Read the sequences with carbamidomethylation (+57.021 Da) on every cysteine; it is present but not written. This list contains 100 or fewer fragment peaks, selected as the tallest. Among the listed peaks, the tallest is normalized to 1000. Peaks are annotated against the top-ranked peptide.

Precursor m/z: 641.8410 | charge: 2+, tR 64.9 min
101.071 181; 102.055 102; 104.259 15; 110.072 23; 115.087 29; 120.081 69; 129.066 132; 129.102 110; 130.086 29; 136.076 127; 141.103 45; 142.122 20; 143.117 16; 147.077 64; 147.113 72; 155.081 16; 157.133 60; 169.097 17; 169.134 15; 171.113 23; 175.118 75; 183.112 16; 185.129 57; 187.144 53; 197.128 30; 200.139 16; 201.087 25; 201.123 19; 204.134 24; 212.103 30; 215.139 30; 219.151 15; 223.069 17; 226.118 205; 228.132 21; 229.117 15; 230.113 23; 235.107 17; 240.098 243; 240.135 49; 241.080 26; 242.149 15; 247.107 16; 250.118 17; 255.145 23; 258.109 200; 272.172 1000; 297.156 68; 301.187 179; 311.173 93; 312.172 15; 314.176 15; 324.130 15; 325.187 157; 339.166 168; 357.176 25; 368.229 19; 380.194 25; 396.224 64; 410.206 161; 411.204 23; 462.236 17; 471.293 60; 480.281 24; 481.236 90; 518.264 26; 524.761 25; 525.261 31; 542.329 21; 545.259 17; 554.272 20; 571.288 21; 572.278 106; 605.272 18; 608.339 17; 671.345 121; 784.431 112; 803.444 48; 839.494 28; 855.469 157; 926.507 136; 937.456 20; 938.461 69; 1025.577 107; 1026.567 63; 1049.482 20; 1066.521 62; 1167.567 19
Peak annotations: 101.071 is Q immonium | 102.055 is a1 | 143.117 is internal VA-CO | 157.133 is internal AL-CO | 171.113 is internal VA | 175.118 is y1 | 185.129 is internal AL | 200.139 is internal QV-CO | 228.132 is internal QV | 230.113 is a2 | 240.098 is b2-H2O | 241.080 is b2-NH3 | 242.149 is internal VAA | 255.145 is y2-NH3 | 258.109 is b2 | 272.172 is y2 | 339.166 is b3-H2O | 357.176 is b3 | 410.206 is b4-H2O | 481.236 is b5-H2O | 554.272 is y5-H2O | 572.278 is y5 | 671.345 is y6 | 784.431 is y7 | 855.469 is y8 | 926.507 is y9 | 1025.577 is y10
Rank 1: EQVAALVNADPR
Conf.: very strong
Molecular formula: C54H91N17O19 | Precursor mass error: -0.2 ppm | Explained intensity: 55% | Bond coverage: 8 of 11 | Measured neutral mass: 1281.667 Da | Residues whose order the peaks leave open: E1-Q2, N8-D10

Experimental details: The protein sample was treated with trypsin for digestion. Peptides were fragmented with HCD and the spectra were recorded on Q Exactive HF.